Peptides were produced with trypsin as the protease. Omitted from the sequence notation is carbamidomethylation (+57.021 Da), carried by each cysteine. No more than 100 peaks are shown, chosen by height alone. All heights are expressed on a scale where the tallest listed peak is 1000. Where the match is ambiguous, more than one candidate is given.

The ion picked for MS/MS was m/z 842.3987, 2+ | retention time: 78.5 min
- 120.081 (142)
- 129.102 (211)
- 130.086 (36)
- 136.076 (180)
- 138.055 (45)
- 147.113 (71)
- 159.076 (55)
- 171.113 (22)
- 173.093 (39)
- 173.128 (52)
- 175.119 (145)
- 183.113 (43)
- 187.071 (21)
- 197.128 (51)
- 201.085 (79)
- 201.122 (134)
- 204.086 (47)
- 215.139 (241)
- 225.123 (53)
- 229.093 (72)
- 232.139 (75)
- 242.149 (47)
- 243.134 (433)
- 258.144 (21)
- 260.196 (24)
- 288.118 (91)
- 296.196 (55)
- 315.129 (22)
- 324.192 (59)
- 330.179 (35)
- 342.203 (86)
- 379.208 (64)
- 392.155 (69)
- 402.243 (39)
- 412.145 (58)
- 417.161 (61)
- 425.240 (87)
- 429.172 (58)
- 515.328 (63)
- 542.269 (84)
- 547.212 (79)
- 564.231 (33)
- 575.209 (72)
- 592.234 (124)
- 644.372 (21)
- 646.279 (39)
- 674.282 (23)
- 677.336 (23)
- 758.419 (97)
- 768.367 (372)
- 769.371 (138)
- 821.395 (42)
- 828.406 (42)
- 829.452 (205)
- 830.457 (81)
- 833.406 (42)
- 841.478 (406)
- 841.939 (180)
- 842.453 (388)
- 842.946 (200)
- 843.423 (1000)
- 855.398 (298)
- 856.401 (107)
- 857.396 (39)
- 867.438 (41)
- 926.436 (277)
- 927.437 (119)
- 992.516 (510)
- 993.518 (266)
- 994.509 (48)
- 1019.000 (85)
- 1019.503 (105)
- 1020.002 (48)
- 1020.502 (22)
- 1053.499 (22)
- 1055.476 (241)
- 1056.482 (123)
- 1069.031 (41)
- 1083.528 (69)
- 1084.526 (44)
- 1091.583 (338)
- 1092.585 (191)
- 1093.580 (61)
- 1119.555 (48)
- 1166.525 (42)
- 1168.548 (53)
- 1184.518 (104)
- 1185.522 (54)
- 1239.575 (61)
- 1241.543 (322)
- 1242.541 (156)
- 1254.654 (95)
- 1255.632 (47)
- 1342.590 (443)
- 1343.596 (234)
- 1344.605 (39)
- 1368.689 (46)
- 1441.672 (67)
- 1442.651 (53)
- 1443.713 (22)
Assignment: ELVTGEEASPEYFGR
Certainty: very high
Mods: none | Explained intensity: 45% | Backbone bonds with an ion: 12 of 14 | Order not fixed by the main ion series: E1-L2, P10-E11
Assigned peaks:
120.08,F immonium
136.08,Y immonium
159.08,int(TG)
173.09,int(EA-CO)
173.13,int(VT-CO)
175.12,y1
183.11,int(VT-H2O)
187.07,int(GE)
201.09,int(EA)
201.12,int(VT)
215.14,a2
225.12,b2-H2O
232.14,y2
243.13,b2
258.14,int(VTG)
288.12,int(TGE)
324.19,b3-H2O
342.20,b3
379.21,y3
417.16,int(TGEE)
425.24,b4-H2O
542.27,y4
768.37,y6
769.37,y6 isotope
855.40,y7
856.40,y7 isotope
926.44,y8
927.44,y8 isotope
1055.48,y9
1056.48,y9 isotope
1184.52,y10
1185.52,y10 isotope
1241.54,y11
1242.54,y11 isotope
1342.59,y12
1343.60,y12 isotope
1344.61,y12 2nd isotope
1441.67,y13